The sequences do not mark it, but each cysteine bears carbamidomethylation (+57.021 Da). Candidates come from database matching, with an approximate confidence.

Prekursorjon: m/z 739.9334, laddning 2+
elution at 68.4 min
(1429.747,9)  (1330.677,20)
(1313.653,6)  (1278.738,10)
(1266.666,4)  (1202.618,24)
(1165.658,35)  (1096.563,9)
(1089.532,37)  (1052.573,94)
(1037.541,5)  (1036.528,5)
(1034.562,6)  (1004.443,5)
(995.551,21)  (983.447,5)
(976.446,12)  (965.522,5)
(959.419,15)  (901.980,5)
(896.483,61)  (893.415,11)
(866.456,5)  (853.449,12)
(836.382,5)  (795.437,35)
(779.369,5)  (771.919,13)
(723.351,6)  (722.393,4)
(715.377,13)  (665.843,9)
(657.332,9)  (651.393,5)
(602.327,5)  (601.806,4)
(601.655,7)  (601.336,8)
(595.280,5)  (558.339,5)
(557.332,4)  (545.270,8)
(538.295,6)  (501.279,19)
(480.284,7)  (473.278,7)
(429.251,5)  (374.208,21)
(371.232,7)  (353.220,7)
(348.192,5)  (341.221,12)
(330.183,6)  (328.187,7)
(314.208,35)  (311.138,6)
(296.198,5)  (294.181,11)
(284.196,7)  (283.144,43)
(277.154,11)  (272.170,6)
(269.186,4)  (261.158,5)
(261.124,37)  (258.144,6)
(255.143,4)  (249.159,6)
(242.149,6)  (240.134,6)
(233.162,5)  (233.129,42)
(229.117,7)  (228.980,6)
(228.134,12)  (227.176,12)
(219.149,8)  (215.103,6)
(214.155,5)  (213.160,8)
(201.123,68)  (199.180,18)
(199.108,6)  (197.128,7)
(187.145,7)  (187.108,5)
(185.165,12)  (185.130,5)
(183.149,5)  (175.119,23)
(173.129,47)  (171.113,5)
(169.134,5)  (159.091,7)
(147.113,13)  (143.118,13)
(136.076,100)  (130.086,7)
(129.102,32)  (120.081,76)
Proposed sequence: SILLGVTGSISLYR
Confidence: confident, 99%
Lower-ranked matches: none in contention
Error: +1.2 ppm
Bond coverage: 8 of 13
Observed mass: 1477.852 Da
Residues whose order the peaks leave open: S1-I2, G8-I10, S11-Y13
Ions assigned:
- 175.119: y1 +R
- 538.295: y4 +SLY
- 795.437: y7 +GSI
- 896.483: y8 +T
- 995.551: y9 +V
- 1052.573: y10 +G
- 1165.658: y11 +L
- 1278.738: y12 +L
- 201.123: b2 +SI
- 314.208: b3 +L
- 1034.562: y10-18
- 296.198: b3-18
- 173.129: a2
- 240.134: GVT-18 internal
- 258.144: GVT internal
- 284.196: LLG internal
- 371.232: LGVT internal
- 136.076: immonium Y

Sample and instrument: Experimental condition: organism: Metallosphaera javensis; material: whole cells; treatment: none (host monoculture). enzyme=trypsin. Run on Orbitrap Exploris 480, fragmented with HCD.